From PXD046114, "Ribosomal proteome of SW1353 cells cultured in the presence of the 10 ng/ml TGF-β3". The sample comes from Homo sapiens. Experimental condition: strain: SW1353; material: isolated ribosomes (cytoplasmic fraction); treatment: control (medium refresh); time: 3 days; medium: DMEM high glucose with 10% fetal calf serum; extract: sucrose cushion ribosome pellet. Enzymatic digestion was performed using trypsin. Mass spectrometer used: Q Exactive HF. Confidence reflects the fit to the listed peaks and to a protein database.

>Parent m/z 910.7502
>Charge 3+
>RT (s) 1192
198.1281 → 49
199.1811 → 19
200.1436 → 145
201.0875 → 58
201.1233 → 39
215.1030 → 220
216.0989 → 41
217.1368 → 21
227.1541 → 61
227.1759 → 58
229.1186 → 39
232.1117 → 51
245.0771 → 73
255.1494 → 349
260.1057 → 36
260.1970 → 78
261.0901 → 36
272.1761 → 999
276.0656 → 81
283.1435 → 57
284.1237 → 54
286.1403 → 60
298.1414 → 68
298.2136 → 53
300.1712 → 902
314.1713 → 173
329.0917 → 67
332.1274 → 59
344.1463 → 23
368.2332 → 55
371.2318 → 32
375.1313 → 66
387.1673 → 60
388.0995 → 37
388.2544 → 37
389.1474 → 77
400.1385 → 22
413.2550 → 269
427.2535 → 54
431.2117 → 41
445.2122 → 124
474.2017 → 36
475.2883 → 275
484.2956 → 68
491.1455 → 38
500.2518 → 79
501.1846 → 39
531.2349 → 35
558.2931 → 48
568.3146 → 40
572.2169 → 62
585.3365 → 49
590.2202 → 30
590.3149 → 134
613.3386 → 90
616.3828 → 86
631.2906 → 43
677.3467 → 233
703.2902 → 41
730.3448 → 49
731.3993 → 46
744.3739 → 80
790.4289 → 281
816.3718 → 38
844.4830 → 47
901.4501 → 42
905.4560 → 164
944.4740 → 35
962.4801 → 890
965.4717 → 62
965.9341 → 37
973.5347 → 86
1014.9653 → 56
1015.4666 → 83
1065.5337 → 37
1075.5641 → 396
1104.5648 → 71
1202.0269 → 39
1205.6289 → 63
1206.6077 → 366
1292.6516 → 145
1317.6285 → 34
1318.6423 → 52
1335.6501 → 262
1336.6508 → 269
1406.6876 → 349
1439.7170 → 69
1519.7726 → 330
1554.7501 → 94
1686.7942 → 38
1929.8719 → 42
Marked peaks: 616.3828 [y_5+], 731.3993 [y_6+], 844.4830 [y_7+], 973.5347 [y_8+], 1104.5648 [y_9+], 1205.6289 [y_10+], 1292.6516 [y_11+], 1439.7170 [y_12+], 1554.7501 [y_13+], 1929.8719 [y_16+], 1014.9653 [y_17++], 1202.0269 [y_20++], 215.1030 [b_2+], 1015.4666 [y_17++ isotope]
Potential peptides:
  DVLDC(+57.02)VVDEMDFSTMELDEALRK (prob. 90%)
Precursor mass error: +2.0 ppm | Share of listed intensity explained: 11% | Bonds covered: 13 of 22 | Organism: Homo sapiens
Likely co-fragmented peptide: WLLAEMLGDLSDSQLK (2+, m/z 909.97): 260.1970 [y_2+], 300.1712 [b_2+], 388.2544 [y_3+], 413.2550 [b_3+], 475.2883 [y_4+], 484.2956 [b_4+], 590.3149 [y_5+], 613.3386 [b_5+], 677.3467 [y_6+], 744.3739 [b_6+], 790.4289 [y_7+], 905.4560 [y_8+], 962.4801 [y_9+], 1075.5641 [y_10+], 1206.6077 [y_11+], 1335.6501 [y_12+], 1406.6876 [y_13+], 1519.7726 [y_14+]